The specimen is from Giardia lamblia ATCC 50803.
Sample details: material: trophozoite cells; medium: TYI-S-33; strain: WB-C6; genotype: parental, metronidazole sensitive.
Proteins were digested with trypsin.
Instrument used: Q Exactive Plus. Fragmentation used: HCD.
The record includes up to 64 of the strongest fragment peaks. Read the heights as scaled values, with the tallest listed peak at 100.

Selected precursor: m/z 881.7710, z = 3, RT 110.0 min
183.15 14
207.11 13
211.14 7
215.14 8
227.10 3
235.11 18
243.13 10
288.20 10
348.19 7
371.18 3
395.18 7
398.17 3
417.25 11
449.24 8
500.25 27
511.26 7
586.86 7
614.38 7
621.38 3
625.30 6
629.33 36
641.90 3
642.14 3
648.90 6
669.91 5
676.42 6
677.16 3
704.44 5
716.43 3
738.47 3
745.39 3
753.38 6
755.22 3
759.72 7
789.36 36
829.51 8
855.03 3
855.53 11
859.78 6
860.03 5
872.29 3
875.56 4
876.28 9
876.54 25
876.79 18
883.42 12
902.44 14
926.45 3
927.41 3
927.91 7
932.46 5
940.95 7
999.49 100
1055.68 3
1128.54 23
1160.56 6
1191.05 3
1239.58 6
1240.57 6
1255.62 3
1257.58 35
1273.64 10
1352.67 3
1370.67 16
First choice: SFLTSLNPEGNLLEEPIC[Carbamidomethyl]PDELR (99%)
Mods: carbamidomethylation on C18
Theoretical neutral mass: 2642.2898 Da
Precursor mass error: +0.5 ppm
Intensity explained: 68%
Bonds covered: 14 of 22
Organism: Giardia intestinalis
Measured neutral mass: 2642.291 Da
Cleavage: one end was not made by the enzyme
What each peak is:
288.20  y2
417.25  y3
629.33  y5
789.36  y6
395.18  y6²⁺
902.44  y7
999.49  y8
500.25  y8²⁺
1128.54  y9
1257.58  y10
1370.67  y11
940.95  y16²⁺
235.11  b2
348.19  b3
449.24  b4
1160.56  b11
1273.64  b12
883.42  y15-H2O²⁺
745.39  b7-H2O
207.11  a2
183.15  internal-PI-CO
211.14  internal-PI
215.14  internal-LT
227.10  internal-PE
243.13  internal-LE
371.18  internal-PIC[Carbamidomethyl]
398.17  internal-NPEG
511.26  internal-PEGNL